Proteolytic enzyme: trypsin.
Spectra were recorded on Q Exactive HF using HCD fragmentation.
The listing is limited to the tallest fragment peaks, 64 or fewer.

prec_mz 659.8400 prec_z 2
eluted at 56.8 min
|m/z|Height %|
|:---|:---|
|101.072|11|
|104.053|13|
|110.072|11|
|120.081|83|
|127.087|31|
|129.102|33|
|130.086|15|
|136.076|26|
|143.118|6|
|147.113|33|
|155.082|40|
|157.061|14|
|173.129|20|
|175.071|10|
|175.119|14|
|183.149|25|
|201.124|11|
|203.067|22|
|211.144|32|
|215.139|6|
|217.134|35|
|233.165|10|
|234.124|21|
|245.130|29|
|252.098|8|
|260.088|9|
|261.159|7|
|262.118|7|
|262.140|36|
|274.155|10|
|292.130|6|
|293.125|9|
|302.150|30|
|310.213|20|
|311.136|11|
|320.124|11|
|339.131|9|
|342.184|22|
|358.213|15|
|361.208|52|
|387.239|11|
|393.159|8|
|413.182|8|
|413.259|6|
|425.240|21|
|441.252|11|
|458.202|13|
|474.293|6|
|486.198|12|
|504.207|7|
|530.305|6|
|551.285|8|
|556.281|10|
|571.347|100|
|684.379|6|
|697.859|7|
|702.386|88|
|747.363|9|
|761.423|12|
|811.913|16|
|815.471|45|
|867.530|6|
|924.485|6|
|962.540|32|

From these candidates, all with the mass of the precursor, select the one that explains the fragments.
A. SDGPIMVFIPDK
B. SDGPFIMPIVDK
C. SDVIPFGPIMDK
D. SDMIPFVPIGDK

B - SDGPFIMPIVDK.

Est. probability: 0.99
Annotation:
imm(M): 104.053
imm(F): 120.081
internal GP-CO: 127.087
y1-H2O: 129.102
y1-NH3: 130.086
y1: 147.113
internal GP: 155.082
a2: 175.071
internal PI-CO: 183.149
b2: 203.067
internal PI: 211.144
internal PF-CO: 217.134
internal FI-CO: 233.165
internal PF: 245.130
b3: 260.088
internal FI: 261.159
y2: 262.140
internal GPF: 302.150
internal PIV: 310.213
b4-H2O: 339.131
internal IMP: 342.184
internal PFI: 358.213
y3: 361.208
internal PIVD: 425.240
internal MPIV: 441.252
y4: 474.293
b5-H2O: 486.198
b5: 504.207
y9++: 530.305
y5: 571.347
y6-H2O: 684.379
y6: 702.386
y7: 815.471
y8: 962.540